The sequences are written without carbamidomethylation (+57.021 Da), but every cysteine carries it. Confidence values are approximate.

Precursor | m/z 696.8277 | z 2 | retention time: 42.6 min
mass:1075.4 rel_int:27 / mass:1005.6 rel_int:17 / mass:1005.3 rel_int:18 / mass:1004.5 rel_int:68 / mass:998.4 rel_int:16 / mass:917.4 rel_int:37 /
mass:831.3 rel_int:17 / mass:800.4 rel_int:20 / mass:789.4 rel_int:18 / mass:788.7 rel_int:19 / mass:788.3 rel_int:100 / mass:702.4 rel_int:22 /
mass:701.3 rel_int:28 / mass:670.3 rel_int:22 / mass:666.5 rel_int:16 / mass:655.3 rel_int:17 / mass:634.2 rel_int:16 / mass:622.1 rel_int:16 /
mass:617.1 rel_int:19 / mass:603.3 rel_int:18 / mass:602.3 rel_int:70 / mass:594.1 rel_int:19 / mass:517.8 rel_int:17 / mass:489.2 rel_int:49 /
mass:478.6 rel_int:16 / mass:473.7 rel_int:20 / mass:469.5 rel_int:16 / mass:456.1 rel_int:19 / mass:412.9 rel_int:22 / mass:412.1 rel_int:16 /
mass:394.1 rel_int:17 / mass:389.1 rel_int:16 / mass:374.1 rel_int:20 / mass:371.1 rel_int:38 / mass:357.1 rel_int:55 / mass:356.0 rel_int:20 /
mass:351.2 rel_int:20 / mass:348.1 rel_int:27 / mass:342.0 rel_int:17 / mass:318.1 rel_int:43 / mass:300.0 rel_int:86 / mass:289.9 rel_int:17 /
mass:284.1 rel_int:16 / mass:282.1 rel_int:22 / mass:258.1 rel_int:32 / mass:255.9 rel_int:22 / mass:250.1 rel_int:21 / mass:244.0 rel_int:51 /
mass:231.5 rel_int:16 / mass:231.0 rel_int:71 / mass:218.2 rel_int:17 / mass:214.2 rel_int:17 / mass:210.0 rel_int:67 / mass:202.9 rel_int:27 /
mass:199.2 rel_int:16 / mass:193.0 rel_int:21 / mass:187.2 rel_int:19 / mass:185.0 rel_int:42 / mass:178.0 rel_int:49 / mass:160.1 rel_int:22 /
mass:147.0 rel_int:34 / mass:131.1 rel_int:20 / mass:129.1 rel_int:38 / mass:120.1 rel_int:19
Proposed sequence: DDSASESVLDQVK - confident, 99%
Mods: none; Molecular formula: C56H93N15O26; Precursor error: -0.6 ppm; Explained intensity: 45%; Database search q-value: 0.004; Precursor neutral mass: 1391.641 Da
Matched peaks:
129.1,y1-H2O
147.0,y1
202.9,a2
231.0,b2
289.9,a3
300.0,b3-H2O
318.1,b3
351.2,y6 2+
371.1,b4-H2O
374.1,y3
389.1,b4
489.2,y4
602.3,y5
603.3,y5 M+1
701.3,y6
788.3,y7
917.4,y8
1004.5,y9
1005.3,y9 M+1
1075.4,y10

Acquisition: The sample was digested using trypsin. Acquired with HCD fragmentation. Fragment masses are of low resolution, good to about 0.5 m/z.